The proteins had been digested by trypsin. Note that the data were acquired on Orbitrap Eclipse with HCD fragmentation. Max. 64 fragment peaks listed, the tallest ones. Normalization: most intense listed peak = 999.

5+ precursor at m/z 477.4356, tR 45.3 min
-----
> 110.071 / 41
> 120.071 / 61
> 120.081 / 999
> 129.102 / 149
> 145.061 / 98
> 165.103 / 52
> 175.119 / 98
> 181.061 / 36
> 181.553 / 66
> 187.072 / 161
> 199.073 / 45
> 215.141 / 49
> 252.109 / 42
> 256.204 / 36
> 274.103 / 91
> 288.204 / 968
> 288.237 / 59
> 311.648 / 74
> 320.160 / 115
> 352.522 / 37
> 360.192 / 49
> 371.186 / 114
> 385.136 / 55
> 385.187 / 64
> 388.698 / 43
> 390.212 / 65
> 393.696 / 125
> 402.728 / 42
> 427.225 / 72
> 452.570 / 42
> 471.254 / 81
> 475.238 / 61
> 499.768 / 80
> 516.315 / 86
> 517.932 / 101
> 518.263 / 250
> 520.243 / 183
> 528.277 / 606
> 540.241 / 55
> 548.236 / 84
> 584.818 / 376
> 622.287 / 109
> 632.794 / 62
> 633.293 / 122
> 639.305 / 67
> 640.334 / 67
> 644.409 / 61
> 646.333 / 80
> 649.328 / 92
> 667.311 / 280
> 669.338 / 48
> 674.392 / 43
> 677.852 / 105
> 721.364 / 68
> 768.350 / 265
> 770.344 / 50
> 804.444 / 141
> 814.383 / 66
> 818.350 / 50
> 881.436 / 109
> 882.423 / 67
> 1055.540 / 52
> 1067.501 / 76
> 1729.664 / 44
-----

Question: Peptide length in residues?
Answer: It has 20 residues.

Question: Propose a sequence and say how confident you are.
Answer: FKEDFFQSGEIGGHC[+57.0215]KLDIR - 0.99

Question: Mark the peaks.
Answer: 110.071 [imm(H)] | 120.081 [imm(F)] | 145.061 [internal SG] | 175.119 [y1] | 187.072 [internal GE] | 252.109 [b4-17^2] | 274.103 [internal SGE] | 288.204 [y2] | 352.522 [y9^3] | 390.212 [y10^3] | 402.728 [y6^2] | 471.254 [y7^2] | 499.768 [y8^2] | 516.315 [y4] | 520.243 [b4] | 528.277 [y9^2] | 584.818 [y10^2] | 640.334 [y11-18^2] | 644.409 [y5] | 649.328 [y11^2] | 667.311 [b5] | 669.338 [y12-17^2] | 677.852 [y12^2] | 721.364 [y13^2] | 804.444 [y6] | 814.383 [b6] | 1055.540 [y9]

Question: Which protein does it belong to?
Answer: EGF domain-specific O-linked N-acetylglucosamine transferase (EOGT, Q5NDL2), residues 173 to 192.

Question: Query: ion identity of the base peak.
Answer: For m/z 120.081, the assignment is imm(F): the immonium ion of phenylalanine.

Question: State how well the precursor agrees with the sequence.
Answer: Calculation gives m/z 477.4358, hence an error of -0.4 ppm.

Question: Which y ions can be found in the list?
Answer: y1, y2, y4, y5, y6, y7, y8, y9, y10, y11, y12 and y13.